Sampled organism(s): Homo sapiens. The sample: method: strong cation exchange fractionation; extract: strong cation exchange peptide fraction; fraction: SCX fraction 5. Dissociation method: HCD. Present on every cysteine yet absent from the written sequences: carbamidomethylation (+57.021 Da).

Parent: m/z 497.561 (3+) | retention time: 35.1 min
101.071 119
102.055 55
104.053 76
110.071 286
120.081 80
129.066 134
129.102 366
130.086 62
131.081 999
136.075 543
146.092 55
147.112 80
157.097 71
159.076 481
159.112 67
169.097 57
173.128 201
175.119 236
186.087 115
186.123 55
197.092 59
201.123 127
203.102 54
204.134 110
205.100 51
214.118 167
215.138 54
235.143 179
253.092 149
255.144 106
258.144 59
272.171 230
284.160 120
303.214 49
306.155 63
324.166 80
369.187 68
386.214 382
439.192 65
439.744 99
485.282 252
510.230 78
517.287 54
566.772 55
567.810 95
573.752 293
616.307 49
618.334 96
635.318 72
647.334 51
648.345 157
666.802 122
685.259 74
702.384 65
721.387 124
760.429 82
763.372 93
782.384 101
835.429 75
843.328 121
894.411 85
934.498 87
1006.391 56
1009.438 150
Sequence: SASVHDMDYVNPR (99%)
Mods: none; Monoisotopic mass: 1489.6620 Da; Cleavages seen: 10 of 12; Protein match: Golgi-specific brefeldin A-resistance guanine nucleotide exchange factor 1 (GBF1, Q92538); Residues: 370-382; Organism: Homo sapiens; Observed mass: 1489.661 Da; Stretches of unproven order: S1-A2, S3-V4
Ion assignments:
y1 175.119
y2 272.171
y3 386.214
y4 485.282
y5 648.345
y6 763.372
y7 894.411
y8 1009.438
y9++ 573.752
y11++ 666.802
b2 159.076
b8 843.328
b9 1006.391
y2-NH3 255.144
y3-NH3 369.187
y7-NH3++ 439.192
a2 131.081
internal VN-CO 186.123
internal VN 214.118
internal HD 253.092
internal ASV 258.144
internal SVH-H2O 306.155
internal SVH 324.166
immonium M 104.053
immonium H 110.071
immonium Y 136.075